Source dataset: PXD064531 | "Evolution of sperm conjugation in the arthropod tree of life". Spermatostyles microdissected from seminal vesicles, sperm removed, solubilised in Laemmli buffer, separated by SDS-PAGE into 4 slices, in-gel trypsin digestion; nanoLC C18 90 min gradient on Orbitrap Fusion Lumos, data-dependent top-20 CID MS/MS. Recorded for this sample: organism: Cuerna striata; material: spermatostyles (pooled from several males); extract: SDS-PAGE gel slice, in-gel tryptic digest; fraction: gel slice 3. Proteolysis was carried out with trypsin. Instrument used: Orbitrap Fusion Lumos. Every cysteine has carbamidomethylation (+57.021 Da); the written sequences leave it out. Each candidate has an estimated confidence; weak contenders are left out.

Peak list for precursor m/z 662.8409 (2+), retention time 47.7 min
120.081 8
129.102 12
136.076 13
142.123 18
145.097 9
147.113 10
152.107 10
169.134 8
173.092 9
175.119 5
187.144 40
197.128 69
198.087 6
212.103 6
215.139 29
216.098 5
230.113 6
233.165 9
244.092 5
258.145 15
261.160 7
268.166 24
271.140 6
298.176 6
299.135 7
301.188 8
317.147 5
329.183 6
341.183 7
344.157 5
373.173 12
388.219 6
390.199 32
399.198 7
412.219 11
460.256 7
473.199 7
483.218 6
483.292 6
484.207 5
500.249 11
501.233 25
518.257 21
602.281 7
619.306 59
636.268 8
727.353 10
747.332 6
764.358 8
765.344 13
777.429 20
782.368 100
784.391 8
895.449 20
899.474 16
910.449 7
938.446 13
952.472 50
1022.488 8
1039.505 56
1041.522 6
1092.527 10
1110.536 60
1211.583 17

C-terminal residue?
K, lysine.

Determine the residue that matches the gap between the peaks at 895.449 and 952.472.
The gap is 57.023, which matches glycine (G), residue mass 57.021.

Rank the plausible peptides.
LTASGIYTQNEK, 0.99

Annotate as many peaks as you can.
y6+ (782.368); b2-H2O+ (197.128); y10+ (1110.536); y5+ (619.306); y9+ (1039.505); y8+ (952.472); a2+ (187.144); y3+ (390.199); b2+ (215.139); y4-NH3+ (501.233); b3-H2O+ (268.166); y4+ (518.257); y7+ (895.449); y11+ (1211.583); y2-H2O+ (258.145); y6-NH3+ (765.344); imm Y (136.076); y3-NH3+ (373.173); y1-H2O+ (129.102); b5-H2O+ (412.219); y4-H2O+ (500.249); y10-H2O+ (1092.527); y1+ (147.113); int TA-CO (145.097); int TA (173.092); y6-H2O+ (764.358); y9-NH3+ (1022.488); y5-NH3+ (602.281); int TQNE (473.199); int ASG-H2O (198.087); int ASGI (329.183); int TQ (230.113); int TQ-H2O (212.103); int ASG (216.098); int TASG (317.147); int TQN (344.157); int NE (244.092)

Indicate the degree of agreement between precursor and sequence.
Calc. m/z 662.8408, error +0.2 ppm.

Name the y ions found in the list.
y1, y3, y4, y5, y6, y7, y8, y9, y10 and y11.

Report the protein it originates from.
Cytosol aminopeptidase (g.22071, A0A1B6F9Z0, Cuerna arida), residues 422 to 433; number of other genes with the same peptide: 1.